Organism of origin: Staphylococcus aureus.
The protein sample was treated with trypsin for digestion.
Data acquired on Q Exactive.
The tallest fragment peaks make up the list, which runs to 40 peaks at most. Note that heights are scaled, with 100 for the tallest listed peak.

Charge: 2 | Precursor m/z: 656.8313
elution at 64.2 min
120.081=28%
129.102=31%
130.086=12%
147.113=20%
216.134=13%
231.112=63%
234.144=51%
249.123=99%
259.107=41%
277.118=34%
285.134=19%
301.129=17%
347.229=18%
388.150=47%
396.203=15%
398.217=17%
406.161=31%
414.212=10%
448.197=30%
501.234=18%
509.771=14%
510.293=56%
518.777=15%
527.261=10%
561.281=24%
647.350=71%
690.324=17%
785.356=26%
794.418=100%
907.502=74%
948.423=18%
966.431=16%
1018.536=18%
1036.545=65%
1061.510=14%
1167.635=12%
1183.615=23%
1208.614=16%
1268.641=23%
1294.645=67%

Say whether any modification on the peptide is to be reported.
Nope.

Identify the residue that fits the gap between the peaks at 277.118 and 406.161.
Difference 129.043, in line with glutamate (E) (residue mass 129.043).

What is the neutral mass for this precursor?
Computed: 1311.648 Da. Method: (m/z − 1.00728) × 2.

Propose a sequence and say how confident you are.
  EFELFHYLSK (prob. 0.99)

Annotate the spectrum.
imm(F) (120.081); y1-H2O+ (129.102); y1-NH3+ (130.086); y1+ (147.113); y2-H2O+ (216.134); y2+ (234.144); a2+ (249.123); b2-H2O+ (259.107); b2+ (277.118); internal FH (285.134); internal HY (301.129); y3+ (347.229); b3-H2O+ (388.150); internal LFH (398.217); b3+ (406.161); internal HYL (414.212); internal FHY (448.197); b4-H2O+ (501.234); y8-H2O++ (509.771); y4+ (510.293); y8++ (518.777); internal ELFH (527.261); internal LFHY (561.281); y5+ (647.350); b6-H2O+ (785.356); y6+ (794.418); y7+ (907.502); b7-H2O+ (948.423); b7+ (966.431); y8-H2O+ (1018.536); y8+ (1036.545); b8-H2O+ (1061.510); y9+ (1183.615)

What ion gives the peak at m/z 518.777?
It is y8++ at m/z 518.777: the last 8 residues (ELFHYLSK), charge 2+.

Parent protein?
Transcriptional regulatory protein WalR (walR, Q9RDT5), residues 162 to 171; number of other genes with the same peptide: 3.

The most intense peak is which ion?
Ion: y6+. m/z: 794.418. Corresponds to the last 6 residues (FHYLSK), charge 1+.

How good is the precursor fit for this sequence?
Theoretical m/z = 656.8322, thus error = -1.4 ppm.